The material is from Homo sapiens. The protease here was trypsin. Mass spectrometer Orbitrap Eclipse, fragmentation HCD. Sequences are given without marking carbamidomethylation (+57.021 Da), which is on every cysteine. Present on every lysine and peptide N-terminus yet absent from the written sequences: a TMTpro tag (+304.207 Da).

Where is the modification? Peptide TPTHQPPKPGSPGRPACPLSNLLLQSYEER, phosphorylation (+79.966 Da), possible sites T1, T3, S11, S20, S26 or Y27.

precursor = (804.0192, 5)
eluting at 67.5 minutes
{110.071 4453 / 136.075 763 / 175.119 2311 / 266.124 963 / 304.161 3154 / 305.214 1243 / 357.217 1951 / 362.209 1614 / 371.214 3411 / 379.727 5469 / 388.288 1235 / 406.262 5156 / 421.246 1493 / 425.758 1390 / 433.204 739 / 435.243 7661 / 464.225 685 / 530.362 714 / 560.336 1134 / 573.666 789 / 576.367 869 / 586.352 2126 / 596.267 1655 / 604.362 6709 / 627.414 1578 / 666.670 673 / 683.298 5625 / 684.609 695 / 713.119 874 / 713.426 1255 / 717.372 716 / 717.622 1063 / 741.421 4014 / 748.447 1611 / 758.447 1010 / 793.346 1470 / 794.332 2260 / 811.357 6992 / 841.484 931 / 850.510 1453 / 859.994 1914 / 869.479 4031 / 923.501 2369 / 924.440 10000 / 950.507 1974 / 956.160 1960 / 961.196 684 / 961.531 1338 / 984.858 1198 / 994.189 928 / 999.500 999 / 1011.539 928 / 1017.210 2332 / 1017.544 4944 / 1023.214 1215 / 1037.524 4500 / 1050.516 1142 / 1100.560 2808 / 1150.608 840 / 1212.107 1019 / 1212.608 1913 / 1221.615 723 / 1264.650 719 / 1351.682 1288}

Ion(s) b5++ at 435.243, b3 at 604.362 and b5 at 869.479: match for S11, no match for T3. It is S11, and not S20, that fits y19++ at 1100.560 and y11 at 1351.682. Placement on S11 fits b1 at 406.262, b5++ at 435.243 and b3 at 604.362; placement on T1 does not. TPTHQPPKPGS[+79.9663]PGRPACPLSNLLLQSYEER, modified at S11.

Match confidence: confident, 99%
Identified fragments:
175.119,y1
304.161,y2
433.204,y3
596.267,y4
683.298,y5
811.357,y6
924.440,y7
1037.524,y8
1150.608,y9
1264.650,y10
1351.682,y11
1100.560,y19++
406.262,b1
604.362,b3
741.421,b4
371.214,b4++
869.479,b5
435.243,b5++
748.447,b8++
956.160,b21+++
793.346,y6-H2O
794.332,y6-NH3
1212.107,y22-H3PO4++
586.352,b3-H2O
362.209,b4-H2O++
859.994,b11-H3PO4++
576.367,a3
713.426,a4
841.484,a5
266.124,internal HQ
464.225,internal PTHQ
530.362,internal PK
627.414,internal PPK
110.071,immonium H
136.075,immonium Y
305.214,tag ion
1212.608,y22-H3PO4++ isotope